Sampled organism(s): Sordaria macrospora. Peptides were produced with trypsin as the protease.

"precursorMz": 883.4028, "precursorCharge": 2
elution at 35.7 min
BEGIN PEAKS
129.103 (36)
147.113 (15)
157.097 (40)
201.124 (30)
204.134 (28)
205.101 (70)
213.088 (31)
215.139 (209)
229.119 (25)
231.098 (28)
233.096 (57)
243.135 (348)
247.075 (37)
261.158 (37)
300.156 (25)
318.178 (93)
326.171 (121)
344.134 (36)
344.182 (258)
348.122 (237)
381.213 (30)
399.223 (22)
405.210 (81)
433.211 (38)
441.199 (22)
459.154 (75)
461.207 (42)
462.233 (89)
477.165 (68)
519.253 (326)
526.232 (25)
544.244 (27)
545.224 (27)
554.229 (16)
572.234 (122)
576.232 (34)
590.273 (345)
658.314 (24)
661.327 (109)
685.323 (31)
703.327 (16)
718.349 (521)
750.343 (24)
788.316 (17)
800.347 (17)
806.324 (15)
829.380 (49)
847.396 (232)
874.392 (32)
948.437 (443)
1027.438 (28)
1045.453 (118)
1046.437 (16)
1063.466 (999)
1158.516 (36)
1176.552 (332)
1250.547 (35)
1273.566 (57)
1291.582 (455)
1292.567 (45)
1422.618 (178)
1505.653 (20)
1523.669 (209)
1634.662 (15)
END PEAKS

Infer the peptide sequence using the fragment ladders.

Converting the precursor at m/z 883.4028 (2+) to neutral mass gives 1764.791 Da.

Stepping through the y ions from the C-terminus, beginning from water plus a proton (19.018):
y1 147.113: +128.095 = K
y2 204.134: +57.021 = G
y3 261.158: +57.024 = G
y4 318.178: +57.020 = G
y5 405.210: +87.032 = S
y6 462.233: +57.023 = G
y7 519.253: +57.020 = G
y9 661.327: +142.074 = tentatively A + A
y10 718.349: +57.022 = G
y11 847.396: +129.047 = E
y12 948.437: +101.041 = T
y13 1063.466: +115.029 = D
y14 1176.552: +113.086 = L/I
y15 1291.582: +115.030 = D
y16 1422.618: +131.036 = M
y17 1523.669: +101.051 = T
MH+ exceeds the last y ion by 242.13, corresponding to possibly E + L/I, or K + N (order not shown)

b fragments, read from the N-terminus, starting with one proton (1.007):
b2 243.135: +242.128 = possibly E + L/I, or K + N (order not shown)
b3 344.182: +101.047 = T
b? 703.327: +359.145 = residues left unassigned
b? 1505.653: +802.326 = residues left unassigned
Mass difference, last b ion to MH+ minus H2O: 242.13 = possibly E + L/I, or K + N (order not shown)

That gives [gap 242.128]TMDLDTEG[gap 142.074]GGSGGGK; these steps do not settle the rest. L stands for leucine or isoleucine, which have the same mass.

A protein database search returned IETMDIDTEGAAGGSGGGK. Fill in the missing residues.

Gap 242.128 -> IE (242.127)
Gap 142.074 -> AA (142.074)
The peptide's calculated mass is 1764.784 Da.

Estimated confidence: 99%
Assignments:
m/z 129.10: y1-18
m/z 147.11: y1
m/z 201.12: int(DI-28)
m/z 204.13: y2
m/z 205.10: int(TM-28)
m/z 213.09: int(ET-18)
m/z 215.14: a2
m/z 229.12: int(DI)
m/z 231.10: int(ET)
m/z 233.10: int(TM)
m/z 243.14: b2
m/z 247.08: int(MD)
m/z 261.16: y3
m/z 318.18: y4
m/z 326.17: b3-18
m/z 344.18: b3
m/z 348.12: int(TMD)
m/z 405.21: y5
m/z 461.21: int(TMDI)
m/z 462.23: y6
m/z 477.17: int(ETMD)
m/z 519.25: y7
m/z 572.23: b5-18
m/z 661.33: y9
m/z 685.32: b6-18
m/z 703.33: b6
m/z 718.35: y10
m/z 800.35: b7-18
m/z 829.38: y11-18
m/z 847.40: y11
m/z 874.39: precursor-18^2+
m/z 948.44: y12
m/z 1045.45: y13-18
m/z 1046.44: y13-17
m/z 1063.47: y13
m/z 1176.55: y14
m/z 1273.57: y15-18
m/z 1291.58: y15
m/z 1422.62: y16
m/z 1505.65: b16
m/z 1523.67: y17